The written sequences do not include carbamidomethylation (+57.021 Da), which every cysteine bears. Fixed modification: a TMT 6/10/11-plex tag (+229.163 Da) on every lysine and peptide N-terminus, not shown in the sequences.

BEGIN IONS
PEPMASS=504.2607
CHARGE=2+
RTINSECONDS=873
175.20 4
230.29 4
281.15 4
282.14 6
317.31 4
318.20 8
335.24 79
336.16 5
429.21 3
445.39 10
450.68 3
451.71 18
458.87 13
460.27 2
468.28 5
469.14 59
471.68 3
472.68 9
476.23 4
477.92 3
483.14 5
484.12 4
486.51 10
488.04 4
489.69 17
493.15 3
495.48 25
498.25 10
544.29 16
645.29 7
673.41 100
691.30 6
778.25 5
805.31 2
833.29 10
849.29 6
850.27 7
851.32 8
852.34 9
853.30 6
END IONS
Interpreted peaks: 175.20 (y1) | 282.14 (y4^2) | 317.31 (b1) | 335.24 (y2) | 445.39 (b3) | 495.48 (precursor-H2O^2) | 544.29 (b4) | 673.41 (b5) | 691.30 (y6) | 833.29 (b6)
Peptide call: SGAVECR
Estimated probability: 95%
PTMs: only the fixed ones | Formula: C37[13C]4H71N12[15N]O14S | Bond coverage: 5 of 6 | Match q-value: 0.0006 | Measured neutral mass: 1006.507 Da | Residues the ladder does not order: G2-A3

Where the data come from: The origin of the sample is Mus musculus. Lysates acetone precipitated, reduced, alkylated, trypsin digested, TMT labelled and mixed, high pH reversed-phase fractionated into 24 concatenated fractions; nanoLC C18 on Orbitrap Fusion Lumos in SPS-MS3 mode. Proteolytic enzyme: trypsin. The fragments were produced by CID. Low-resolution MS/MS; allow 0.5 m/z on fragment masses.